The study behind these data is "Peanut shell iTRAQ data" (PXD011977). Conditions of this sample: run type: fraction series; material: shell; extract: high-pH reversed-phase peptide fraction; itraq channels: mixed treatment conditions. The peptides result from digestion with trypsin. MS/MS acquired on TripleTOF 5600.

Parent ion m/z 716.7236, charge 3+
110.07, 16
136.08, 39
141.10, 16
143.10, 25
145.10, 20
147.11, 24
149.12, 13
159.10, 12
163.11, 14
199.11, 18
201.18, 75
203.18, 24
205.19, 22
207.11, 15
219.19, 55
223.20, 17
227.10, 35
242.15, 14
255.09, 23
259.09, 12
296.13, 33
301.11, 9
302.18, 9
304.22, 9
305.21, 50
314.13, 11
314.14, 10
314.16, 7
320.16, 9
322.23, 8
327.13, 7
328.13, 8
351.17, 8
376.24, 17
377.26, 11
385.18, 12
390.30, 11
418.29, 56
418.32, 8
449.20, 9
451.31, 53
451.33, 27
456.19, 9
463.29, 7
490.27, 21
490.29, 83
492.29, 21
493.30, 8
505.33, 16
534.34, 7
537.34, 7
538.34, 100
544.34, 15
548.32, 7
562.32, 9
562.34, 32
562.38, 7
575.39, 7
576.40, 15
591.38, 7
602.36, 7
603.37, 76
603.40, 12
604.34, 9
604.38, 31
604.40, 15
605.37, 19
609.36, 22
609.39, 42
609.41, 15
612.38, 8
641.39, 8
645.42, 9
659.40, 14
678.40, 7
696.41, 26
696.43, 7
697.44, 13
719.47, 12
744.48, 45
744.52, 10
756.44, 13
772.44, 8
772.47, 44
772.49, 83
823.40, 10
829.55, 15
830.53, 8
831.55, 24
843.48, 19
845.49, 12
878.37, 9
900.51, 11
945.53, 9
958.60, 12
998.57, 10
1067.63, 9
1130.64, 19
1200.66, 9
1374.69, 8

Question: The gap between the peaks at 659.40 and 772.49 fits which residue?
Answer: The gap equals 113.09 and corresponds to leucine or isoleucine (L/I), which has a residue mass of 113.08.

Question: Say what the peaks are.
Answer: 136.08: imm. Y; 305.21: tag ion; 390.30: a1; 418.29: b1; 451.31: y1; 505.33: b2; 538.34: y2; 544.34: b3-H2O; 562.34: b3; 591.38: y3-H2O; 609.39: y3; 641.39: b4-H2O; 659.40: b4; 744.48: a5; 756.44: y4; 772.49: b5; 843.48: y5; 900.51: y6; 998.57: b7; 1374.69: b11-H2O

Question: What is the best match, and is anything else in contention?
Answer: [+304.2054]-ISGPIPESYGSFASK[+304.2054] (confident)

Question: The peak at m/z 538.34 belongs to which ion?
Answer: The signal at m/z 538.34 is annotated y2: the last 2 residues (SK), charge 1+.

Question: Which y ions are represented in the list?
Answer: y1, y2, y3, y4, y5 and y6.

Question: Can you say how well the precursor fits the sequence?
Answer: Taking 716.7314 as the calculated m/z, the error equals -10.9 ppm.